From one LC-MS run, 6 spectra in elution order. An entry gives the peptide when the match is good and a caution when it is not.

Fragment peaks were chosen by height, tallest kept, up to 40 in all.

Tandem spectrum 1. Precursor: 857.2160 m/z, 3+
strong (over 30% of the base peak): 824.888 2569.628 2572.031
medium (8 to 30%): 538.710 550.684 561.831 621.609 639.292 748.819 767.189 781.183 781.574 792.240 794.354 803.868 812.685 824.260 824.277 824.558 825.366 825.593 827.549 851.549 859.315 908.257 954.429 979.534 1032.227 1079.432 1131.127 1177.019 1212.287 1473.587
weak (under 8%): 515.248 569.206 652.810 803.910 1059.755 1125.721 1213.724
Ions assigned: no ion series assigned
Peptide candidates: unknown

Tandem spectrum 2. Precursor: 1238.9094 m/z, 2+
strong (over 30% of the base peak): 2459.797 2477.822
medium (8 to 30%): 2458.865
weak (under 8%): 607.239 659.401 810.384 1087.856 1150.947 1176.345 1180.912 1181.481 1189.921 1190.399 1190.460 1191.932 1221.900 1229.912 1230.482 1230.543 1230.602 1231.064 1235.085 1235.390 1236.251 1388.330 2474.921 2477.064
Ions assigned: no ion series assigned
Peptide candidates: unassigned

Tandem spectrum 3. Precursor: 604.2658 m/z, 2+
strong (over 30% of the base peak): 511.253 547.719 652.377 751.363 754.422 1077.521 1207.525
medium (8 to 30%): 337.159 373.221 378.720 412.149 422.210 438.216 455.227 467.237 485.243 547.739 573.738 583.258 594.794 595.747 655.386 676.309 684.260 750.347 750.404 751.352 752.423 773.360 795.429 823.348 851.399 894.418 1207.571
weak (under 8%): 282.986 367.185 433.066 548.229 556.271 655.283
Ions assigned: no ion series assigned
Peptide candidates: unassigned

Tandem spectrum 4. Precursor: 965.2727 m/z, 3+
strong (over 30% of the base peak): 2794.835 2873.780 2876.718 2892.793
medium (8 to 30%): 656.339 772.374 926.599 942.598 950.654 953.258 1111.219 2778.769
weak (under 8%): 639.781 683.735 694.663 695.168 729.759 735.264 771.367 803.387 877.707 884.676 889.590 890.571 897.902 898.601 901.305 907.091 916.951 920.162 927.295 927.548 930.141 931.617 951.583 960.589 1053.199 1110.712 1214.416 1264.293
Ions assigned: no ion series assigned
Peptide candidates: unknown

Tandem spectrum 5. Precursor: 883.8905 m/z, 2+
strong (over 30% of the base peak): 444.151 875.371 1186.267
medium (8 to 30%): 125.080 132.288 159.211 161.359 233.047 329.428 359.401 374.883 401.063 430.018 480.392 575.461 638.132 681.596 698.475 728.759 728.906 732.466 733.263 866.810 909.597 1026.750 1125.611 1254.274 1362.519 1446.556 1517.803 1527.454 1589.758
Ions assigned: no ion series assigned
Peptide candidates: unknown

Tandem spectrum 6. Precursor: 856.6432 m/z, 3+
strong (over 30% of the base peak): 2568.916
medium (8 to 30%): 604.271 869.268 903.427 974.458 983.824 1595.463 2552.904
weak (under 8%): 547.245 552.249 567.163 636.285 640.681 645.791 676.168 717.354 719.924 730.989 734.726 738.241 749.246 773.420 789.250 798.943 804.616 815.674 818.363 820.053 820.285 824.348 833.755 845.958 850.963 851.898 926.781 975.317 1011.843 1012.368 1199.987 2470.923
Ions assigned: no ion series assigned
Peptide candidates: unassigned

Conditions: The specimen is from Homo sapiens. The proteins had been digested by trypsin.